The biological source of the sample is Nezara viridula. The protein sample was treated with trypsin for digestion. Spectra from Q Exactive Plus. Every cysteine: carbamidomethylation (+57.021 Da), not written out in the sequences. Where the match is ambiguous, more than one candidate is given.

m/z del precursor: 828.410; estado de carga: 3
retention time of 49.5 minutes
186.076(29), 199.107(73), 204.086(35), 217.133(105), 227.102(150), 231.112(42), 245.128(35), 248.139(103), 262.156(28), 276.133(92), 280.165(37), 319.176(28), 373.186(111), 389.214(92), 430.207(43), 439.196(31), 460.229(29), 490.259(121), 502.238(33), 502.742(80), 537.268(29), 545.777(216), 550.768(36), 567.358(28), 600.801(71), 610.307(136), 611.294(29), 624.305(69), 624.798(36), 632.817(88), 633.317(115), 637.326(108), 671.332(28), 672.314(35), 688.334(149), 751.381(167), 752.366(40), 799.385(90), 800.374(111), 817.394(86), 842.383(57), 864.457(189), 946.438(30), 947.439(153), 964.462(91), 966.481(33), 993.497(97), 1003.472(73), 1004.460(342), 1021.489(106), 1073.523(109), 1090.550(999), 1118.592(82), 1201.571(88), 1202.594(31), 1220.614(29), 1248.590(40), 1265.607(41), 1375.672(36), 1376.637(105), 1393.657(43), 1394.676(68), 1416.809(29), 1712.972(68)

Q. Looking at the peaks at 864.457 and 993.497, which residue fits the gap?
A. The spacing comes out at 129.040. That corresponds to glutamate (E), residue mass 129.043.

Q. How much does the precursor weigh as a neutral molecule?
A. Applying (m/z − 1.00728) × 3 yields 2482.208 Da.

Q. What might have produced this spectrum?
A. QFYLHQFGPFQPELNFTNQK
How sure: 0.99
Lower-ranked matches: n/a

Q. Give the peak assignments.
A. PE-CO internal at 199.107, PF-CO internal at 217.133, PE internal at 227.102, PF internal at 245.128, a2+ at 248.139, b2+ at 276.133, PFQ internal at 373.186, y3+ at 389.214, QFGP internal at 430.207, b3+ at 439.196, y4+ at 490.259, b8-H2O++ at 502.238, y9-NH3++ at 537.268, y9++ at 545.777, b9-H2O++ at 550.768, y10-H2O++ at 600.801, b10-H2O++ at 624.305, b10-NH3++ at 624.798, y5+ at 637.326, b5-H2O+ at 671.332, b5-NH3+ at 672.314, b11-H2O++ at 688.334, y6+ at 751.381, b6-H2O+ at 799.385, b6-NH3+ at 800.374, b6+ at 817.394, y7+ at 864.457, b7-NH3+ at 947.439, b7+ at 964.462, y16++ at 966.481, y8+ at 993.497, b8-H2O+ at 1003.472, b8-NH3+ at 1004.460, b8+ at 1021.489, y9-NH3+ at 1073.523, y9+ at 1090.550, y10-NH3+ at 1201.571, b10-NH3+ at 1248.590, b10+ at 1265.607, b11-H2O+ at 1375.672, b11-NH3+ at 1376.637, b11+ at 1393.657

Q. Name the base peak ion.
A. m/z 1090.550 is due to y9+, that is, the last 9 residues (PELNFTNQK), charge 1+.

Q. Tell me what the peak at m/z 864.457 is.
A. For m/z 864.457, the assignment is y7+: the last 7 residues (LNFTNQK), charge 1+.